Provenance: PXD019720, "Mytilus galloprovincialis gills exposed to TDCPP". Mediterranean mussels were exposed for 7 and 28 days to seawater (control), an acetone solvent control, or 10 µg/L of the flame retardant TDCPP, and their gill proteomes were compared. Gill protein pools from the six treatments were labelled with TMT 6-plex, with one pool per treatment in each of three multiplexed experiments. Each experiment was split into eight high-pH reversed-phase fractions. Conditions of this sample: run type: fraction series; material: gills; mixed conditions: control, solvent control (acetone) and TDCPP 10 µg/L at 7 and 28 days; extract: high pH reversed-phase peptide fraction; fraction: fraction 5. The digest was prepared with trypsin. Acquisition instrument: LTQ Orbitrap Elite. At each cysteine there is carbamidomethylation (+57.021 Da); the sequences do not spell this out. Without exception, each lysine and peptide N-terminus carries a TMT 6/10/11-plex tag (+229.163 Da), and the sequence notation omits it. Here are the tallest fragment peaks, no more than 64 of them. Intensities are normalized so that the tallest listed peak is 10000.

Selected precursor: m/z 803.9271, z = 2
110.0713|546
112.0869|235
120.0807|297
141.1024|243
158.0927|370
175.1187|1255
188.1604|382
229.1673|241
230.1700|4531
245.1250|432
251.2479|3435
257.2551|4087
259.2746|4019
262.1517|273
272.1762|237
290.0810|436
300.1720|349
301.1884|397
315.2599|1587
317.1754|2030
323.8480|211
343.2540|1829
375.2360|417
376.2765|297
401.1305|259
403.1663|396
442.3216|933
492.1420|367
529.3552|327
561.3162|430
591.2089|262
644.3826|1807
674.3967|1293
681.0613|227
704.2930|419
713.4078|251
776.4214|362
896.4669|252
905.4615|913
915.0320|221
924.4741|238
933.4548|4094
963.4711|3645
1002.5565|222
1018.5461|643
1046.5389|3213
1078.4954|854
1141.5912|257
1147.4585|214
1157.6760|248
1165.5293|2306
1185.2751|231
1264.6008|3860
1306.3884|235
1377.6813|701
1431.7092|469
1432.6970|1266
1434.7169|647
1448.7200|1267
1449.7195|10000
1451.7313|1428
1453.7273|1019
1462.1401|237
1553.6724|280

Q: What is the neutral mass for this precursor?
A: 1605.840 Da. Working: subtract the proton mass 1.00728 from the m/z, then multiply by 2.

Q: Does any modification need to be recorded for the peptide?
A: Nope.

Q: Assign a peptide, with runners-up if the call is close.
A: IVSDCELWLSR (0.99)

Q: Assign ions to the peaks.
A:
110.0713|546 none
112.0869|235 imm. R-NH3
120.0807|297 none
141.1024|243 none
158.0927|370 y1-NH3
175.1187|1255 y1
188.1604|382 none
229.1673|241 none
230.1700|4531 whole tag
245.1250|432 y2-NH3
251.2479|3435 none
257.2551|4087 none
259.2746|4019 none
262.1517|273 y2
272.1762|237 none
290.0810|436 none
300.1720|349 none
301.1884|397 none
315.2599|1587 a1
317.1754|2030 none
323.8480|211 none
343.2540|1829 b1
375.2360|417 y3
376.2765|297 none
401.1305|259 none
403.1663|396 int CEL
442.3216|933 b2
492.1420|367 int SDCE
529.3552|327 b3
561.3162|430 y4
591.2089|262 none
644.3826|1807 b4
674.3967|1293 y5
681.0613|227 none
704.2930|419 none
713.4078|251 none
776.4214|362 none
896.4669|252 none
905.4615|913 a6
915.0320|221 none
924.4741|238 none
933.4548|4094 b6
963.4711|3645 y7
1002.5565|222 none
1018.5461|643 a7
1046.5389|3213 b7
1078.4954|854 y8
1141.5912|257 none
1147.4585|214 none
1157.6760|248 none
1165.5293|2306 y9
1185.2751|231 none
1264.6008|3860 y10
1306.3884|235 none
1377.6813|701 none
1431.7092|469 none
1432.6970|1266 none
1434.7169|647 none
1448.7200|1267 none
1449.7195|10000 none
1451.7313|1428 none
1453.7273|1019 none
1462.1401|237 none
1553.6724|280 none

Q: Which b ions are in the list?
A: b1, b2, b3, b4, b6 and b7.

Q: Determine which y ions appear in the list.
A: y1, y2, y3, y4, y5, y7, y8, y9 and y10.

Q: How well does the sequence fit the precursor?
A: The theoretical m/z is 803.9267, which gives an error of +0.5 ppm.